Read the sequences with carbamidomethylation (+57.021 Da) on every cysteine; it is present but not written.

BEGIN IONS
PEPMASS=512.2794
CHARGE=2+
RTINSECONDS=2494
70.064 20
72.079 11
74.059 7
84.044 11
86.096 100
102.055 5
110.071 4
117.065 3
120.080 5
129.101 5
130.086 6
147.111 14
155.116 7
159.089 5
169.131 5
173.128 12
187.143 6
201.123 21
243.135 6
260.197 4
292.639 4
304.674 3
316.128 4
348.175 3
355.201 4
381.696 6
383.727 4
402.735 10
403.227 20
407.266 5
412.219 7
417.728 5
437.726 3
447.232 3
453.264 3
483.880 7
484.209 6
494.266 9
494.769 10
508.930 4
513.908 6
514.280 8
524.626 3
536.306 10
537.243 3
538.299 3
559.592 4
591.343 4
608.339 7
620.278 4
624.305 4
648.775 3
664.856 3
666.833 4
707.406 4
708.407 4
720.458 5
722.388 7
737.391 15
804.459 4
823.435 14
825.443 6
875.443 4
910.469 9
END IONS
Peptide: LSTWEFIK [confident, 99%]
Calculated monoisotopic mass: 1022.5437 Da; Mass error: +0.6 ppm; Bonds covered: 7 of 7; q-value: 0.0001; From protein: Transcription antitermination protein NusB (nusB, A0ABR6VD75)
Fragment annotation:
* 74.059 = immonium T
* 84.044 = immonium E-H2O
* 86.096 = immonium L/I
* 102.055 = immonium E
* 120.080 = immonium F
* 129.101 = y1-H2O
* 130.086 = y1-NH3
* 147.111 = y1
* 159.089 = immonium W
* 173.128 = a2
* 201.123 = b2
* 260.197 = y2
* 316.128 = int. WE
* 407.266 = y3
* 412.219 = y6^2
* 536.306 = y4
* 722.388 = y5
* 823.435 = y6
* 910.469 = y7

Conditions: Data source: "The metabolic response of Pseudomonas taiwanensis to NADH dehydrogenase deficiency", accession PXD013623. The sample comes from Pseudomonas taiwanensis. Conditions of this sample: strain: VLB120; material: cells. Proteins were subjected to digestion with trypsin. For these measurements the instrument was 6550 iFunnel Q-TOF LC/MS.